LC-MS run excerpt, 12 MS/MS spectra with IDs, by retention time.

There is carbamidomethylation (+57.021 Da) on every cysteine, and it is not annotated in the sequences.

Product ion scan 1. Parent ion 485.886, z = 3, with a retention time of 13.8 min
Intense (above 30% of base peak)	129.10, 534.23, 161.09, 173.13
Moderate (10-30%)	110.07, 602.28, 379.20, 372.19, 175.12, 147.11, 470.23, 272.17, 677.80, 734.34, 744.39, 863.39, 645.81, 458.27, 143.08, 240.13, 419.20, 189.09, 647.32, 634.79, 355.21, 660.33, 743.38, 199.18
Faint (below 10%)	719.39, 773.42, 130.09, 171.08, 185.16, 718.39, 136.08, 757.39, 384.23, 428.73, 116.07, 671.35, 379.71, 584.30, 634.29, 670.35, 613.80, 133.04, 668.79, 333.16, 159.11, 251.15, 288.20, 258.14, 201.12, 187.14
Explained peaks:
m/z 534.23: y4+
m/z 161.09: a2+
m/z 602.28: y10-CH4SO++
m/z 175.12: y1+
m/z 470.23: y4-CH4SO+
m/z 272.17: y2+
m/z 677.80: y11++
m/z 734.34: y6+
m/z 863.39: y7+
m/z 645.81: y11-CH4SO++
m/z 419.20: y3+
m/z 189.09: b2+
m/z 647.32: y5+
m/z 355.21: y3-CH4SO+
m/z 171.08: b2-H2O+
m/z 634.29: y10++
m/z 670.35: y6-CH4SO+
m/z 668.79: y11-H2O++
Possible identities:
* TSM(ox)EKESIDM(ox)PR	0.99

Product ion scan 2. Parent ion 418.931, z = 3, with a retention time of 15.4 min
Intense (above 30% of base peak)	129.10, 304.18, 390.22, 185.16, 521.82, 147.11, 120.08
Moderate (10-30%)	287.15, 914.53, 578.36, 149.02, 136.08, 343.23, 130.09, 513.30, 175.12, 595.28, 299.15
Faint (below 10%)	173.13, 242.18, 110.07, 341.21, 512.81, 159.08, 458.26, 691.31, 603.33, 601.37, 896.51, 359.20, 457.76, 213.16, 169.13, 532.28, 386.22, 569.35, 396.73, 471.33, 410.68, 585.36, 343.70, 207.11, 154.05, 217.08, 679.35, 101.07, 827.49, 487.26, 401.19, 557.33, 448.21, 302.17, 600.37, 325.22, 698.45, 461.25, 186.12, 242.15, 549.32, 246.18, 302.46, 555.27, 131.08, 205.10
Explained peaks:
m/z 129.10: y1-H2O+
m/z 185.16: a2+
m/z 521.82: y9++
m/z 147.11: y1+
m/z 914.53: y8+
m/z 578.36: y10++
m/z 343.23: y3+
m/z 130.09: y1-NH3+
m/z 513.30: y9-NH3++
m/z 341.21: y6-NH3++
m/z 512.81: y9-H2O++
m/z 458.26: internal-LKSE
m/z 896.51: y8-H2O+
m/z 457.76: y8++
m/z 213.16: b2+
m/z 569.35: y10-H2O++
m/z 471.33: y4+
m/z 585.36: y5+
m/z 827.49: y7+
m/z 557.33: b5+
m/z 325.22: y3-H2O+
m/z 698.45: y6+
m/z 246.18: y2+
Possible identities:
* VLKSELNKPVK	0.99

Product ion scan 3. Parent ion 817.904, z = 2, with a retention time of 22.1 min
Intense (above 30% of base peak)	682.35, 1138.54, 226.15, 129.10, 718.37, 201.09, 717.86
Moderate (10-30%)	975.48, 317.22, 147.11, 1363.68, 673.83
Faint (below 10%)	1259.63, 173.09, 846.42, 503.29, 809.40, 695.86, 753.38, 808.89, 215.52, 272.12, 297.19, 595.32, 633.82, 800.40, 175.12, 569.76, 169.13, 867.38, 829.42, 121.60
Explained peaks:
m/z 682.35: y12++
m/z 1138.54: y10+
m/z 226.15: internal-PK
m/z 129.10: y1-H2O+
m/z 718.37: y7+
m/z 201.09: b2+
m/z 717.86: y13++
m/z 975.48: y9+
m/z 317.22: y3+
m/z 147.11: y1+
m/z 1363.68: y12+
m/z 673.83: y12-NH3++
m/z 173.09: a2+
m/z 846.42: y8+
m/z 503.29: y5+
m/z 809.40: precursor-NH3++
m/z 808.89: precursor-H2O++
m/z 272.12: b3+
m/z 297.19: internal-APK
m/z 633.82: y11++
Possible identities:
* AEAPKYEQTNGEGLK	0.99

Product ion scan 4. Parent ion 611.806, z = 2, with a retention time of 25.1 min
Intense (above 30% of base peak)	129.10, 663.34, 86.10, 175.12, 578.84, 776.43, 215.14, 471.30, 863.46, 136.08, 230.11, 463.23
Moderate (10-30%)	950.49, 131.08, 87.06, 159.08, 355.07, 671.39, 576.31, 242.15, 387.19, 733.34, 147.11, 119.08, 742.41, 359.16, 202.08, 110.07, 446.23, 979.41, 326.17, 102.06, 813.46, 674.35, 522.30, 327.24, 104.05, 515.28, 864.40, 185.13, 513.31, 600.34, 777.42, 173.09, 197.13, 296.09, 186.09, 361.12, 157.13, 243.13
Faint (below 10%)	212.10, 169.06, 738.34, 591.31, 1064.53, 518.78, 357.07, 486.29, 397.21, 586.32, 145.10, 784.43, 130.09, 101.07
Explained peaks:
m/z 663.34: y6+
m/z 86.10: Imm-L/I
m/z 175.12: y1+
m/z 776.43: y7+
m/z 863.46: y8+
m/z 463.23: y4+
m/z 950.49: y9+
m/z 131.08: a2+
m/z 87.06: Imm-N
m/z 159.08: b2+
m/z 576.31: y5+
m/z 1064.53: y10+
Possible identities:
* SANSSLSISSNR	0.99

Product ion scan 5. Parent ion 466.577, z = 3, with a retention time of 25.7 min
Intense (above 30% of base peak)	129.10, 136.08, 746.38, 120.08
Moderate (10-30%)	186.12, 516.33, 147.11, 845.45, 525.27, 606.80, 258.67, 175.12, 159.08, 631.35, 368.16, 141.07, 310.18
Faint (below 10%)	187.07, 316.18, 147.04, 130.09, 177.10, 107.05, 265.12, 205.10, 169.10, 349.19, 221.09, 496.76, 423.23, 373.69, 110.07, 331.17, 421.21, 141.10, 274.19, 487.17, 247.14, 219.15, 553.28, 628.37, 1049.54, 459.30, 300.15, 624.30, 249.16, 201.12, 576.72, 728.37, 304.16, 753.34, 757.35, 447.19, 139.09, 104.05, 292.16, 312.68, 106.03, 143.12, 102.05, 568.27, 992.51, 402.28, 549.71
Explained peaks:
m/z 136.08: Imm-Y
m/z 746.38: y7+
m/z 120.08: Imm-F
m/z 186.12: b2+
m/z 516.33: y5+
m/z 845.45: y8+
m/z 525.27: y10++
m/z 606.80: y11++
m/z 258.67: y5++
m/z 175.12: y1+
m/z 631.35: y6+
m/z 368.16: internal-YGF
m/z 316.18: y6++
m/z 177.10: internal-GF-CO
m/z 205.10: internal-GF
m/z 169.10: b2-NH3+
m/z 349.19: b3+
m/z 221.09: internal-YG
m/z 496.76: y9++
m/z 423.23: y8++
m/z 373.69: y7++
m/z 331.17: b3-H2O+
m/z 274.19: y2+
m/z 247.14: internal-FV
m/z 219.15: internal-FV-CO
m/z 553.28: b5+
m/z 1049.54: y10+
m/z 459.30: y4+
m/z 728.37: y7-H2O+
m/z 304.16: internal-GFV
m/z 292.16: internal-KY
m/z 992.51: y9+
m/z 402.28: y3+
Possible identities:
* GKYGFVDDGGKVR	0.99

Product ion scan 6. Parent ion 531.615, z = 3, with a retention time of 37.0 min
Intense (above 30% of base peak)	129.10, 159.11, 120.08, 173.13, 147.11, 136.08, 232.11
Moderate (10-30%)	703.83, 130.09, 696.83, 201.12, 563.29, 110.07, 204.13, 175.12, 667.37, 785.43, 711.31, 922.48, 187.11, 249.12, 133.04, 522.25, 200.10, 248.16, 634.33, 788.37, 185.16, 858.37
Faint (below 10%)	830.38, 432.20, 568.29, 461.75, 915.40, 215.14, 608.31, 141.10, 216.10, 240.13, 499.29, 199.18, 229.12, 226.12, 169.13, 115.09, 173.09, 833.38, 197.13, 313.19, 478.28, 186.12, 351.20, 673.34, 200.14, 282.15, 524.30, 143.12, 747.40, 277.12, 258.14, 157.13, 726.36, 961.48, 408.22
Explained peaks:
m/z 232.11: a2+
m/z 110.07: Imm-H
m/z 175.12: y1+
m/z 667.37: y12++
m/z 785.43: y7+
m/z 922.48: y8+
m/z 133.04: a1+
m/z 461.75: y8++
Possible identities:
* CVAQIVHSQAPNIR	0.90

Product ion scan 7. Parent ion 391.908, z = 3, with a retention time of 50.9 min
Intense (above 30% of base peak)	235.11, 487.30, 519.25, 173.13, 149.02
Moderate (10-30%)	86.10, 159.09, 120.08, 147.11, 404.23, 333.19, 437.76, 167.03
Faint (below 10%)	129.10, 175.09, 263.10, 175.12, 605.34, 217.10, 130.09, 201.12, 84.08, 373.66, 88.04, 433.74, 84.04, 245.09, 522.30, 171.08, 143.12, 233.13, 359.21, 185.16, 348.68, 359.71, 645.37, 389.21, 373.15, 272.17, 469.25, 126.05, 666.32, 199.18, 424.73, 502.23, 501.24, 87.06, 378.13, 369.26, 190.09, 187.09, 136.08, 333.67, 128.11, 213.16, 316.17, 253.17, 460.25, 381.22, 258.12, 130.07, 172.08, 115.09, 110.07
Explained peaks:
m/z 487.30: y8++
m/z 173.13: a2+
m/z 86.10: Imm-L/I
m/z 120.08: Imm-F
m/z 437.76: y7++
m/z 175.12: y1+
m/z 605.34: y5+
m/z 201.12: b2+
m/z 369.26: internal-VLR
m/z 381.22: y6++
Possible identities:
* SIVLRPFVSR	0.99

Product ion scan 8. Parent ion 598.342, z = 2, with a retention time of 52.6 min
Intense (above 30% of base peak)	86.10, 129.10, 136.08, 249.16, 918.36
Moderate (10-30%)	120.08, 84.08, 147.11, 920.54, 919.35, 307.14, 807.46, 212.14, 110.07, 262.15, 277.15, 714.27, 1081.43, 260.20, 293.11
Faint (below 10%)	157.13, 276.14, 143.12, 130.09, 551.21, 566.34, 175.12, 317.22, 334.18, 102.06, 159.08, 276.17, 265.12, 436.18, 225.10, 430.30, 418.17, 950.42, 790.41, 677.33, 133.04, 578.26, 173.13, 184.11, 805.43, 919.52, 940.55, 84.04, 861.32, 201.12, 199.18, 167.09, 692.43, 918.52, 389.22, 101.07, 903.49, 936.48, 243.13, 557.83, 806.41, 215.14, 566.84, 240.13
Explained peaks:
m/z 86.10: Imm-L/I
m/z 129.10: y1-H2O+
m/z 136.08: Imm-Y
m/z 84.08: Imm-K-NH3
m/z 147.11: y1+
m/z 920.54: y8+
m/z 807.46: y7+
m/z 212.14: b2-CH4SO+
m/z 260.20: y2+
m/z 276.14: b2+
m/z 130.09: y1-NH3+
m/z 566.34: precursor-CH4SO++
m/z 317.22: y3+
m/z 430.30: y4+
m/z 692.43: y6+
m/z 389.22: b3+
m/z 936.48: b8+
Possible identities:
* M(ox)KLDYVLGLK	0.99
Apparently also in the isolation window: IYGFYDECK (2+, m/z 597.76): b2+ 277.15, y2+ 307.14, b3+ 334.18, y3+ 436.18, y4+ 551.21, y5+ 714.27, y8+ 1081.43

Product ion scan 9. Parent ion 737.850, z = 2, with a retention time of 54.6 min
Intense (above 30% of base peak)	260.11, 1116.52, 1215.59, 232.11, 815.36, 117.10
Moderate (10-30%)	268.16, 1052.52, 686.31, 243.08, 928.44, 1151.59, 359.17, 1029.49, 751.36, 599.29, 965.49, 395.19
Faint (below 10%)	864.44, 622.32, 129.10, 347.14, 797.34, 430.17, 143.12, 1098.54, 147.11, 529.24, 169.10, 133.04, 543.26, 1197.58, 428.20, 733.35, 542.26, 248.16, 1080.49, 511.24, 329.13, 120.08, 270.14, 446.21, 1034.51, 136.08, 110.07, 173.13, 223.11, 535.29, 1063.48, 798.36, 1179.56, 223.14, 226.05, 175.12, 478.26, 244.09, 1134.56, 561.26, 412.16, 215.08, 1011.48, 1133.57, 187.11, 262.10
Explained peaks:
m/z 260.11: b2+
m/z 1116.52: y10+
m/z 1215.59: y11+
m/z 232.11: a2+
m/z 815.36: y7+
m/z 1052.52: y10-CH4SO+
m/z 686.31: y6+
m/z 928.44: y8+
m/z 1151.59: y11-CH4SO+
m/z 359.17: b3+
m/z 1029.49: y9+
m/z 751.36: y7-CH4SO+
m/z 599.29: y5+
m/z 965.49: y9-CH4SO+
m/z 395.19: y3+
m/z 864.44: y8-CH4SO+
m/z 622.32: y6-CH4SO+
m/z 129.10: y1-H2O+
m/z 347.14: internal-CVS
m/z 797.34: y7-H2O+
m/z 147.11: y1+
m/z 529.24: b5-H2O+
m/z 169.10: internal-VS-H2O
m/z 133.04: Imm-C(cam)
m/z 1197.58: y11-H2O+
m/z 428.20: b4-H2O+
m/z 542.26: y4+
m/z 248.16: y2+
m/z 1080.49: b10+
m/z 329.13: internal-CVS-H2O
m/z 120.08: Imm-F
m/z 446.21: b4+
m/z 535.29: y5-CH4SO+
m/z 478.26: y4-CH4SO+
m/z 1011.48: y9-H2O+
m/z 187.11: internal-VS
Possible identities:
* VCVSTIESGFM(ox)TK	0.99

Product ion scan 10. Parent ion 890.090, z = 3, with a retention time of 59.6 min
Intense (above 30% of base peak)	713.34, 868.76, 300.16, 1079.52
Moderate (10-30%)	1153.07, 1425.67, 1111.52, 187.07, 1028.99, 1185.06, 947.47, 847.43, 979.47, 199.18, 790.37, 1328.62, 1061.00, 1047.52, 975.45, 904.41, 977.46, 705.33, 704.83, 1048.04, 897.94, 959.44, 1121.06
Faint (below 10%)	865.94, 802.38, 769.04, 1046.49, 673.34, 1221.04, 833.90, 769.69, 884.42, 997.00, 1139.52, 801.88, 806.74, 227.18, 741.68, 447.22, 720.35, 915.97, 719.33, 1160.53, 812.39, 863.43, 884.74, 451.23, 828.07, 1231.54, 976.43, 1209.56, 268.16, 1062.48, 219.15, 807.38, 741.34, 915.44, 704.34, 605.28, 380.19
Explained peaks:
m/z 868.76: precursor-CH4SO+++
m/z 300.16: b3+
m/z 1079.52: y16-CH4SO++
m/z 1111.52: y16++
m/z 187.07: b2+
m/z 1185.06: y17++
m/z 947.47: y14-CH4SO++
m/z 979.47: y14++
m/z 790.37: y17+++
m/z 1061.00: y15++
m/z 705.33: y10++
m/z 897.94: y13++
m/z 865.94: y13-CH4SO++
m/z 673.34: y10-CH4SO++
m/z 884.42: precursor-NH3+++
m/z 828.07: y18+++
Possible identities:
* DALFTYYKQEHREEM(ox)M(ox)LLYR	0.90

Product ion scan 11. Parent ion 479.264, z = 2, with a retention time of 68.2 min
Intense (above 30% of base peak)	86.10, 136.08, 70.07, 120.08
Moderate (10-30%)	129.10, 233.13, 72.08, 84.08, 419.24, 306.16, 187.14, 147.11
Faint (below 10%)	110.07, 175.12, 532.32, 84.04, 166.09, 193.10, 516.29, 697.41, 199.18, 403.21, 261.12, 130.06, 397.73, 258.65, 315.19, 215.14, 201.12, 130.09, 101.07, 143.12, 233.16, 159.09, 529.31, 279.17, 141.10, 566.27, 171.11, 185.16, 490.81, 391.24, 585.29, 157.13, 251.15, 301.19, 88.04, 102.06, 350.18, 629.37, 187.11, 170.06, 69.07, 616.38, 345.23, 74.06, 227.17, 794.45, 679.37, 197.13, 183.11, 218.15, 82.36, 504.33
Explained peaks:
m/z 86.10: Imm-L/I
m/z 136.08: Imm-Y
m/z 70.07: Imm-P
m/z 120.08: Imm-F
m/z 233.13: a2+
m/z 419.24: internal-PAHI
m/z 306.16: internal-PAH
m/z 110.07: Imm-H
m/z 532.32: internal-PAHIL
m/z 166.09: y1+
m/z 516.29: internal-PPAHI
m/z 697.41: y6+
m/z 199.18: internal-IL-CO
m/z 403.21: internal-PPAH
m/z 261.12: b2+
m/z 397.73: y7++
m/z 529.31: y4+
m/z 279.17: y2+
m/z 566.27: b5+
m/z 251.15: internal-HI
m/z 629.37: internal-PPAHIL
m/z 227.17: internal-IL
m/z 794.45: y7+
m/z 679.37: b6+
Possible identities:
* YPPAHILF	0.99

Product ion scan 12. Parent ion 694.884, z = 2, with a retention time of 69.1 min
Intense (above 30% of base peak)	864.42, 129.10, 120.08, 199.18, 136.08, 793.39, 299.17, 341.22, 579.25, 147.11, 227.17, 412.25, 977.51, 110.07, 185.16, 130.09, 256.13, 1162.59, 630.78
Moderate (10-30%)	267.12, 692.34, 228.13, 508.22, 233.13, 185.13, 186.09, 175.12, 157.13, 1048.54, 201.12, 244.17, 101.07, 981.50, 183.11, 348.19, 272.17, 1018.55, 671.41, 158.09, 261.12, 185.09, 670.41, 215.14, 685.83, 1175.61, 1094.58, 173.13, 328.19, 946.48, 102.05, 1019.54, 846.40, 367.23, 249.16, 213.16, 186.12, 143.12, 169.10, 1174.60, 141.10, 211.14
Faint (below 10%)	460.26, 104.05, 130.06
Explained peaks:
m/z 864.42: y8+
m/z 129.10: y1-H2O+
m/z 199.18: a2+
m/z 793.39: y7+
m/z 299.17: internal-LNA
m/z 341.22: b3+
m/z 579.25: y5+
m/z 147.11: y1+
m/z 227.17: b2+
m/z 412.25: b4+
m/z 977.51: y9+
m/z 130.09: y1-NH3+
m/z 1162.59: y11+
m/z 692.34: y6+
m/z 508.22: y4+
m/z 1048.54: y10+
m/z 348.19: y3+
Possible identities:
* LLNALATLACNSK	0.99

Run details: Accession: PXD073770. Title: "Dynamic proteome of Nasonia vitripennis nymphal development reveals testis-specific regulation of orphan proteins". Sample: Nasonia vitripennis. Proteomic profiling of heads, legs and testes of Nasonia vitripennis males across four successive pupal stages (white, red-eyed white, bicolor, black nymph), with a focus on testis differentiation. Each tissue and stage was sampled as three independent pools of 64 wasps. Peptides were produced with trypsin as the protease. These spectra were measured on Q Exactive HF.